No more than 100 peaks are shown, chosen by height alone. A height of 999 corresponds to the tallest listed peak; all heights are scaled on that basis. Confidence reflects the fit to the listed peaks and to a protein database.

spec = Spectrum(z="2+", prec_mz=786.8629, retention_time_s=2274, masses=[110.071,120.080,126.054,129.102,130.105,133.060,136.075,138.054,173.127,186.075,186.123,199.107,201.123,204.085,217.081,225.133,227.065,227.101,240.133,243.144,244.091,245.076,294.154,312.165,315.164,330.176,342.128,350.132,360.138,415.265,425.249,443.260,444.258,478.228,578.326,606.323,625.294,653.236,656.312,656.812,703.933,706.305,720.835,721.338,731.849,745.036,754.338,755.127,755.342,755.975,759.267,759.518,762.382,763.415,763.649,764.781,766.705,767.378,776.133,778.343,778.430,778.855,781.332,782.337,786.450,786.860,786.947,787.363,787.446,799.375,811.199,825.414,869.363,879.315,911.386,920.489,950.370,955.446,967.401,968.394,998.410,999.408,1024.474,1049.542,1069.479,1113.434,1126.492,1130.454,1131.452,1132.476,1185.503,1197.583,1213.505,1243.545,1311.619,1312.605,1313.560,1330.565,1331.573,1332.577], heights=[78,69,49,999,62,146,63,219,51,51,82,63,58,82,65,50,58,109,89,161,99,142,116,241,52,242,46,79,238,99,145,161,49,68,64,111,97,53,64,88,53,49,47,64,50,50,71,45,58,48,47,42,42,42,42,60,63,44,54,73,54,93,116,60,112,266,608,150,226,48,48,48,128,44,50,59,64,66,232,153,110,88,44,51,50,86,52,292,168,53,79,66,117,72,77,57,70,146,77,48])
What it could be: {"GGKSIYGEKFEDEN": "99%"}
Mods: none; Elemental formula: C68H101N17O26; Calculated mass: 1571.7104 Da; Error: +0.6 ppm; Matched intensity: 43%; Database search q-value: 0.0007; Source protein: Peptidyl-prolyl cis-trans isomerase A (PPIA, P62937); Species: Homo sapiens; Measured neutral mass: 1571.711 Da; Residues the ladder does not order: G1-K3, G7-E8, F10-D12
Ion assignments:
m/z 120.080: imm. F
m/z 133.060: y1
m/z 136.075: imm. Y
m/z 225.133: b3-18
m/z 243.144: b3
m/z 244.091: y2-18
m/z 245.076: y2-17
m/z 312.165: b4-18
m/z 315.164: int(GEK)
m/z 330.176: b4
m/z 350.132: int(YGE)
m/z 415.265: a5
m/z 425.249: b5-18
m/z 443.260: b5
m/z 478.228: int(YGEK)
m/z 578.326: a6
m/z 606.323: b6
m/z 653.236: y5
m/z 656.312: b12^2
m/z 656.812: b12^2+i
m/z 720.835: b13^2
m/z 721.338: b13^2+i
m/z 778.343: prec-17^2
m/z 781.332: y6
m/z 782.337: y6+i
m/z 786.860: prec^2
m/z 787.363: prec^2+i
m/z 920.489: b9
m/z 950.370: y8-17
m/z 967.401: y8
m/z 1049.542: b10-18
m/z 1113.434: y9-17
m/z 1130.454: y9
m/z 1131.452: y9+i
m/z 1243.545: y10
m/z 1311.619: b12
m/z 1313.560: y11-17
m/z 1330.565: y11
m/z 1331.573: y11+i
m/z 1332.577: y11+2i

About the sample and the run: Organism: Homo sapiens. Sample details: material: tumor tissue; clinical group: clear cell renal cell carcinoma; extract: HLA class II peptides (Tü39 and L243 immunoprecipitation). The peptides were analyzed without enzymatic digestion. The spectra come from LTQ Orbitrap, and fragmentation was by HCD.